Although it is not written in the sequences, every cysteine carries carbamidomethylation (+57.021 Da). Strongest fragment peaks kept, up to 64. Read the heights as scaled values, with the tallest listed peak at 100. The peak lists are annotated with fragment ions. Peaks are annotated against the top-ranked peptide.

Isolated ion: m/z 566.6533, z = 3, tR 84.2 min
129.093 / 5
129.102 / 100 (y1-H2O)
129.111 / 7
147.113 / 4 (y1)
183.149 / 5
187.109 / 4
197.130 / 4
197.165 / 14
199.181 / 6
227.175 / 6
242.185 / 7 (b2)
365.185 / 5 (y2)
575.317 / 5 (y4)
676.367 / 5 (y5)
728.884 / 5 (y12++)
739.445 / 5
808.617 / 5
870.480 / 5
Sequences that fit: {"KIPTEKEPVTPIW[Dioxidation]K": "40%"}
Precursor neutral mass: 1696.938 Da

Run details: Sample origin: Caenorhabditis elegans. The sample: material: whole animals, neuronal proteins labelled by TurboID; genotype: pan-neuronal pkc-1(A160E) gain of function; pan-neuronal TurboID; time: young adult; extract: streptavidin-enriched proteins, total peptides. Digestion protease: trypsin. Acquired on Q Exactive HF with HCD.